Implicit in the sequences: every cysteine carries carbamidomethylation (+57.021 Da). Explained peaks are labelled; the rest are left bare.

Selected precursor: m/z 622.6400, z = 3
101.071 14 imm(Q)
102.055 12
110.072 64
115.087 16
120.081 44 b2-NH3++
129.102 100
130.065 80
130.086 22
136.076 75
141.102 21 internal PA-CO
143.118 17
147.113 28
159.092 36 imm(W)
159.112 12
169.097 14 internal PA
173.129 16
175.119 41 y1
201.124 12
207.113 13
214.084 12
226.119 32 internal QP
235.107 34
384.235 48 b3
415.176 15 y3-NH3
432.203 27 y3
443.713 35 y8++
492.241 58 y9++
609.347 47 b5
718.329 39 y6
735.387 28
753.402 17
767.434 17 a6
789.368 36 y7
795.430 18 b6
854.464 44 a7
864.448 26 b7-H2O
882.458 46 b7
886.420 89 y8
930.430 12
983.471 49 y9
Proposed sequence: RVQPQWSPPAGTQPCR picked at isotope +1 90%
PTMs: only the fixed ones
Explained intensity: 58%
Source protein: Cysteine--tRNA ligase, cytoplasmic (CARS1, P49589)
Residues: 13-28
Neutral mass: 1864.898 Da (M+1 peak)
Residues whose order the peaks leave open: R1-Q3, P4-Q5, G11-Q13, P14-C15

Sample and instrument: The sample originates from Homo sapiens. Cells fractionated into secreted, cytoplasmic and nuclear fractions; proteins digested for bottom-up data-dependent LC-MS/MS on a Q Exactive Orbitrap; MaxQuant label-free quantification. The sample: material: primary fibroblasts; treatment: untreated control; extract: cytoplasmic fraction; method: LC-MS/MS data-dependent, Q Exactive, label-free. Cleaved with trypsin. Fragmentation method: HCD.